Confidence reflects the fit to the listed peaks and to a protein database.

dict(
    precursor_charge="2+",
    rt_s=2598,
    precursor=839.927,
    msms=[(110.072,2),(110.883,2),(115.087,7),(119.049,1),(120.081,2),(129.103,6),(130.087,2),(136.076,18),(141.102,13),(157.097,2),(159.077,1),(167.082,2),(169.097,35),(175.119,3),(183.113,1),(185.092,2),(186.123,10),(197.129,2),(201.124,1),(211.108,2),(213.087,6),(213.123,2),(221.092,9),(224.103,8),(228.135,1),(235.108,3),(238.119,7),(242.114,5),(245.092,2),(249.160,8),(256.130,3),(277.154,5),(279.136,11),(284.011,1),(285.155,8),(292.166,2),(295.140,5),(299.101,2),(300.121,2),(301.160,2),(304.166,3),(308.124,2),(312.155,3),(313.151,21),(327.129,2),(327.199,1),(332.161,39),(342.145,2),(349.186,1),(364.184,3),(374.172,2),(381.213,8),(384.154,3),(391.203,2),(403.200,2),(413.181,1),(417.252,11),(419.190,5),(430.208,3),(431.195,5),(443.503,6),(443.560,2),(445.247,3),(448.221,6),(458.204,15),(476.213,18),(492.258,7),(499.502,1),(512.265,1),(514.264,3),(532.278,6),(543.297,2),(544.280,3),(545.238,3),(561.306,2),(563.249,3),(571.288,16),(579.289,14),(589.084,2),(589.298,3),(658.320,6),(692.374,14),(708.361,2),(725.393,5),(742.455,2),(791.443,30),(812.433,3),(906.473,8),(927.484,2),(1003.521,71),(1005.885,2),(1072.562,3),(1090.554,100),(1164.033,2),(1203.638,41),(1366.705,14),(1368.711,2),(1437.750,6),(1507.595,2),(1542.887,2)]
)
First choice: GSPAYISPDVLSGRPY [99%]
Mods: none
Calculated mass: 1677.8362 Da
Intensity explained: 79%
Source protein: Serine/threonine-protein kinase 40 (STK40, Q8N2I9)
Protein positions: 235-250
Species: Homo sapiens
Measured neutral mass: 1677.839 Da
Stretches of unproven order: G1-P3, G13-R14, P15-Y16
Labelled peaks:
136.08: Imm-Y
141.10: internal-PA-CO
157.10: internal-SP-CO
167.08: internal-SP-H2O
169.10: internal-PA
183.11: internal-IS-H2O
185.09: internal-SP
201.12: internal-IS
213.09: internal-PD
224.10: b3-H2O
235.11: internal-AY
238.12: internal-SPA-H2O
242.11: b3
249.16: internal-YI-CO
256.13: internal-SPA
277.15: internal-YI
279.14: y2
285.16: a4
295.14: b4-H2O
300.12: internal-SPD
301.16: internal-SGR
312.16: internal-PDV
313.15: b4
332.16: internal-PAY
364.18: internal-YIS
419.19: internal-SPAY
445.25: internal-PAYI
448.22: a5
458.20: b5-H2O
476.21: b5
492.26: y4
532.28: internal-PAYIS
561.31: a6
571.29: b6-H2O
579.29: y5
589.30: b6
658.32: b7-H2O
692.37: y6
791.44: y7
906.47: y8
1003.52: y9
1090.55: y10
1203.64: y11
1366.71: y12
1437.75: y13

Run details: Sample species: Homo sapiens. Fragmentation | HCD.